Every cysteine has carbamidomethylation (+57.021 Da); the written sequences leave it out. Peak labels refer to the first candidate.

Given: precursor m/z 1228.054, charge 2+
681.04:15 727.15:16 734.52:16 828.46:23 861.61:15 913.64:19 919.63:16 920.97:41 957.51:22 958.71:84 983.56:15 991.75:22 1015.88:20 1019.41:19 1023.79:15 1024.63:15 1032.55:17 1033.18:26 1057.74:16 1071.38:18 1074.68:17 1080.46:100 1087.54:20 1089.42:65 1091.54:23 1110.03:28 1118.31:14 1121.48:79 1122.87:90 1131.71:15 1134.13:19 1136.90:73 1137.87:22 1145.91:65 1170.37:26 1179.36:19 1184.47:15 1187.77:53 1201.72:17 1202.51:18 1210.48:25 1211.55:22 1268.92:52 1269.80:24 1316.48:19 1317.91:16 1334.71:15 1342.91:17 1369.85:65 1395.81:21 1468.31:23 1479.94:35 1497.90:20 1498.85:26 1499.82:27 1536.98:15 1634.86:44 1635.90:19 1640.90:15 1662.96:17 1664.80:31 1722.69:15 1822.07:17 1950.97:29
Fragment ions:
* 957.51 = b7
* 958.71 = y8
* 1032.55 = b16(2+)
* 1057.74 = y16(2+)
* 1089.42 = b17(2+)
* 1145.91 = b18(2+)
* 1187.77 = b9
* 1268.92 = y10
* 1269.80 = y10 iso1
* 1334.71 = b10
* 1369.85 = y11
* 1497.90 = b11
* 1498.85 = y12
* 1499.82 = y12 iso1
* 1634.86 = b12
* 1635.90 = b12 iso1
* 1822.07 = y14
* 1950.97 = y15
ID: DLLYECYETFYHPSNMLLF
Est. probability: 0.99
Other contenders: nothing close
Modified residues: only the fixed ones
Chemical formula: C115H159N23O33S2
Intensity explained: 36%
Source protein: Uncharacterized zinc protease YmfH (ymfH, O31766)
Precursor neutral mass: 2454.093 Da
Cleavage: one end was not made by the enzyme
Order not fixed by the main ion series: D1-L3, C6-Y7, P13-M16

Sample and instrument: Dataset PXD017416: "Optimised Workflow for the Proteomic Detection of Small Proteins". Material from Bacillus subtilis subsp. subtilis str. 168 was analysed. Sample conditions: strain: 168 trp+; material: cells; extract: trypsin digest; method: LTQ Orbitrap Elite, CID. Protease used: trypsin. Fragmentation was done with CID. The fragment scans are low resolution (about ±0.5 m/z).